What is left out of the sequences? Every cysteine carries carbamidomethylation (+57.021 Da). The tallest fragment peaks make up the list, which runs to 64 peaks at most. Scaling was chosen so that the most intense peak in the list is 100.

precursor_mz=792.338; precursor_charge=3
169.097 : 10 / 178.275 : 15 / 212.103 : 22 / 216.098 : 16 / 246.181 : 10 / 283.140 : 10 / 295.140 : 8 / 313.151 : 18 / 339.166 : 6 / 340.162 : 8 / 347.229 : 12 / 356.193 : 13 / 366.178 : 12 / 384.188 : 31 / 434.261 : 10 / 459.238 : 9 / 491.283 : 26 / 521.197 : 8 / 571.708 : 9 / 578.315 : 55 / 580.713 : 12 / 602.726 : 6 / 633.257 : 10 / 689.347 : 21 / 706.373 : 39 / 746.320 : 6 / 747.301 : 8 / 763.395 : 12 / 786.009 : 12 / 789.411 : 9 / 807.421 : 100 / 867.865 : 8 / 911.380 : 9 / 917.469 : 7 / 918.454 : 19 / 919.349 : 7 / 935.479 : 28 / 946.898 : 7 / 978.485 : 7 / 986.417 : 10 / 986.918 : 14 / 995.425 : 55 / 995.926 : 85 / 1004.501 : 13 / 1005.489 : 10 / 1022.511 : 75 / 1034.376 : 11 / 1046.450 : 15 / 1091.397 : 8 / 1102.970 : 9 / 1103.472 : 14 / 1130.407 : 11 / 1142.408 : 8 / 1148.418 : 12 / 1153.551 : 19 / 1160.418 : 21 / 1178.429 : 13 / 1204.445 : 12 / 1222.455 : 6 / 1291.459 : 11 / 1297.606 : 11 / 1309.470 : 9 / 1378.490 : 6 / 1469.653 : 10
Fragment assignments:
169.097,internal PA
212.103,b2
216.098,internal NT
246.181,y2
295.140,b3-H2O
313.151,b3
347.229,y3
384.188,internal NTPA
434.261,y4
459.238,y9-H2O++
491.283,y5
578.315,y6
689.347,y7-NH3
706.373,y7
789.411,y8-H2O
807.421,y8
917.469,y9-H2O
918.454,y9-NH3
935.479,y9
1004.501,y10-H2O
1005.489,y10-NH3
1022.511,y10
ID: PNTPAS(ph)GANGDGSM(ox)SQTQSGSTVK - 60%; or PNTP(ox)ASGANGDGS(ph)MSQTQSGSTVK - 15%; or PNT(ph)PASGANGDGSM(ox)SQTQSGSTVK - 5%; or PNTPASGANGDGS(ph)M(ox)SQTQSGSTVK - 5%
Too few site-determining ions to place the modification firmly.
Source protein: Protease 1 (P15636) | Species: Achromobacter lyticus

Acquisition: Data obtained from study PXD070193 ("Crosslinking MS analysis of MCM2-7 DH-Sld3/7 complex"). Sample origin: Saccharomyces cerevisiae. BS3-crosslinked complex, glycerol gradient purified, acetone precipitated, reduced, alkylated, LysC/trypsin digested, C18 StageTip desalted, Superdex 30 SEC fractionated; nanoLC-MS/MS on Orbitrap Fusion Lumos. The sample: run type: fraction series; material: purified MCM2-7 double hexamer-Sld3/Sld7 protein complex; treatment: BS3 crosslinking; dose: 5 mM BS3; extract: tryptic peptides, size exclusion enriched crosslinked peptides; fraction: SEC fraction 9. The protease used was trypsin. Measurements were performed with Orbitrap Fusion Lumos as the instrument.